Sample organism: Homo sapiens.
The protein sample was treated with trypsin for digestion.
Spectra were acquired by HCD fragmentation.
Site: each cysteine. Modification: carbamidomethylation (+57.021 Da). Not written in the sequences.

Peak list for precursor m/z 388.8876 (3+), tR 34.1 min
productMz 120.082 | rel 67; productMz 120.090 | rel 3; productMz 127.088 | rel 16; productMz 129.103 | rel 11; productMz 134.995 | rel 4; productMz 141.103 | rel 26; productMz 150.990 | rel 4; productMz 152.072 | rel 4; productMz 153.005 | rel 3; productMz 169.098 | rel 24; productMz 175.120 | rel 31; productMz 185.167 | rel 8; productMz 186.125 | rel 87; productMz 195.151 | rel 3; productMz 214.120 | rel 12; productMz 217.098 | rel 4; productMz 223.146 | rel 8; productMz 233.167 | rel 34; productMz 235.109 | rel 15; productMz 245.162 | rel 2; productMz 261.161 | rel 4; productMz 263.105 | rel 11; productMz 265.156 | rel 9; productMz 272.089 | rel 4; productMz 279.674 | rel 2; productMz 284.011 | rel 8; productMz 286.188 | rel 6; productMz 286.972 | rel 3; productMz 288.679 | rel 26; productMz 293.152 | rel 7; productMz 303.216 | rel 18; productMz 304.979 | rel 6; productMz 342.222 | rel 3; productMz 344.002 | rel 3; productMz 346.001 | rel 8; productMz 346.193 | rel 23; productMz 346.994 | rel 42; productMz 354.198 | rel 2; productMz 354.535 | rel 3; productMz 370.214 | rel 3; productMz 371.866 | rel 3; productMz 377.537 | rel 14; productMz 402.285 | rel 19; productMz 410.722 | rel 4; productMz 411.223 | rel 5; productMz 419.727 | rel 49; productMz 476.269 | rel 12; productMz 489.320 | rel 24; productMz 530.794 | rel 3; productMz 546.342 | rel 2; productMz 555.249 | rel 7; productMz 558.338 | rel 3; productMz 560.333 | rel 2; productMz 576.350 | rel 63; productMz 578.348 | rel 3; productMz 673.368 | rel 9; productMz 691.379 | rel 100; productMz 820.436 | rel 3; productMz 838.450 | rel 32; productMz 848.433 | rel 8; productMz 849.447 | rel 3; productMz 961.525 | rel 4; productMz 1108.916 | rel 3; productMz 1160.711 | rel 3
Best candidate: NVLFDSSVKR (99%)
Mods: none
Chemical formula: C51H85N15O16
Cleavages seen: 8 of 9
From protein: Folliculin-interacting protein 1 (FNIP1, Q8TF40)
Protein positions: 56-65
Measured neutral mass: 1163.641 Da
Annotated peaks: imm F = 120.082 | y1 = 175.120 | a2 = 186.125 | b2 = 214.120 | internal LF-28 = 233.167 | internal FD-28 = 235.109 | y4^2+ = 245.162 | internal LF = 261.161 | internal FD = 263.105 | y5-18^2+ = 279.674 | y2-17 = 286.188 | y5^2+ = 288.679 | y2 = 303.216 | y6^2+ = 346.193 | y3 = 402.285 | y7-18^2+ = 410.722 | y7-18^2+ isotope = 411.223 | y7^2+ = 419.727 | y8^2+ = 476.269 | y4 = 489.320 | y5-18 = 558.338 | y5 = 576.350 | y6-18 = 673.368 | y6 = 691.379 | y7-18 = 820.436 | y7 = 838.450